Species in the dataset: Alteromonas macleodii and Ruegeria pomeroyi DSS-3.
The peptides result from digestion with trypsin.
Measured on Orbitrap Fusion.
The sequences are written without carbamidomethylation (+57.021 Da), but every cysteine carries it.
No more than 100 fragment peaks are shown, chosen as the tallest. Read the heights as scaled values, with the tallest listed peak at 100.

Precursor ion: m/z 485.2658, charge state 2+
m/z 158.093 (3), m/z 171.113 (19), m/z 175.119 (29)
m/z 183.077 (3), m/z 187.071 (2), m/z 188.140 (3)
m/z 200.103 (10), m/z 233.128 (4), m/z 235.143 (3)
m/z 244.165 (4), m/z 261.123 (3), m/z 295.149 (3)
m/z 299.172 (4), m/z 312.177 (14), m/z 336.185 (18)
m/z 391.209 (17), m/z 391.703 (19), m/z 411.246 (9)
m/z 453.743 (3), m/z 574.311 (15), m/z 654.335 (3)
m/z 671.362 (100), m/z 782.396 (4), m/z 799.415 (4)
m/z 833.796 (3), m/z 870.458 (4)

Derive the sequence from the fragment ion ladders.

The precursor at m/z 485.2658 with charge 2+ has a neutral mass of 968.517 Da.

In the y series, reading runs from the C-terminus and begins at water plus a proton (19.018):
y1 175.119: +156.101 = R
y2 312.177: +137.058 = H
y3 411.246: +99.069 = V
y4 574.311: +163.065 = Y
y5 671.362: +97.051 = P
y6 799.415: +128.053 = Q
y7 870.458: +71.043 = A
What is left from the last y ion to MH+: 99.07 = V

The b series is read from the N-terminus and starts from a proton (1.007):
b2 171.113: +170.106 = possibly A + V, or G + L/I (order not shown)
b3 299.172: +128.059 = Q

Record: peptide VAQPYVHR, matched; mass 968.519 Da, calculated.

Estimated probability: 0.99
Assignments:
175.119: y1
312.177: y2
411.246: y3
574.311: y4
671.362: y5
336.185: y5++
799.415: y6
870.458: y7
171.113: b2
299.172: b3
158.093: y1-NH3
295.149: y2-NH3
654.335: y5-NH3
782.396: y6-NH3
391.703: y6-NH3++
200.103: int. AQ
233.128: int. PY-CO
261.123: int. PY